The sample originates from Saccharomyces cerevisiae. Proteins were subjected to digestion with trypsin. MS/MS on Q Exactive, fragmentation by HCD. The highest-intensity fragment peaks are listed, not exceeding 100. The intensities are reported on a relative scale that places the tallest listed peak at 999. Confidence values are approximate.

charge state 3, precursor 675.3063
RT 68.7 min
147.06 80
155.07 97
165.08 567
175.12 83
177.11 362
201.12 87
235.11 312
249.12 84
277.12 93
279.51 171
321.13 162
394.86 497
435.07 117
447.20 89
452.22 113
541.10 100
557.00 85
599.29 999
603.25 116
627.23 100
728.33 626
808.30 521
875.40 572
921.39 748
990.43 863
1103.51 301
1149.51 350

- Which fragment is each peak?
  175.12 (y1 +R), 452.22 (y3 +NY), 599.29 (y4 +F), 728.33 (y5 +E), 875.40 (y6 +F), 990.43 (y7 +D), 1103.51 (y8 +L), 808.30 (b6), 921.39 (b7 +I), 1149.51 (b9 +LD), 627.23 (b5-H2O), 249.12 (int(FE-CO)), 277.12 (int(FE))

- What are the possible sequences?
  EDERDYILDFEFNYR
Match probability: 99%

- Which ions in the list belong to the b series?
  b6, b7 and b9.

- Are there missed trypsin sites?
  Uncut after R4; total 1.